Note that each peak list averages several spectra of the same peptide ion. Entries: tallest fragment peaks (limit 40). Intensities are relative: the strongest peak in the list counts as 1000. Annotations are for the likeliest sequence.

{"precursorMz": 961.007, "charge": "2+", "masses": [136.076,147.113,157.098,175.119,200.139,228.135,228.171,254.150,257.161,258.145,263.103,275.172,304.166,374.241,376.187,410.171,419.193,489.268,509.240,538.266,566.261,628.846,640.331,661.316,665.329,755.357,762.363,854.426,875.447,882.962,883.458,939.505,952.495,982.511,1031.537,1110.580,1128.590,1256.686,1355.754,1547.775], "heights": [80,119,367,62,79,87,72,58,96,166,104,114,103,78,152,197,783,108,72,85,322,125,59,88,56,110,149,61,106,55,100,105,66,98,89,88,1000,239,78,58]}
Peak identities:
147.113  y1
157.098  b1
200.139  int. VQ-CO
228.135  int. VQ
228.171  int. VK
254.150  int. PGV
257.161  y2-H2O
258.145  y2-NH3
263.103  int. FD
275.172  y2
304.166  b2
374.241  y3
410.171  int. FDF
419.193  b3
489.268  y4
509.240  int. FDFV
538.266  a4
566.261  b4
628.846  y12++
661.316  y6
665.329  b5
762.363  y7
875.447  y8
882.962  y16++
883.458  y16++ iso1
952.495  prec-NH3++
1031.537  y10
1110.580  y11-H2O
1128.590  y11
1256.686  y12
1355.754  y13
1547.775  b14
Peptide: [Carbamyl]-IFDFVKPGVITGDDVQK (prob. 99%)
Modifications: carbamylation on the N-terminus | Formula: C88H137N21O27 | Calculated mass: 1919.9993 Da | Intensity explained: 88% | Cleavages seen: 14 of 16 | Order not fixed by the main ion series: G8-V9, G12-D13

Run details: The material is from Escherichia coli. MS2 fragmentation method: HCD.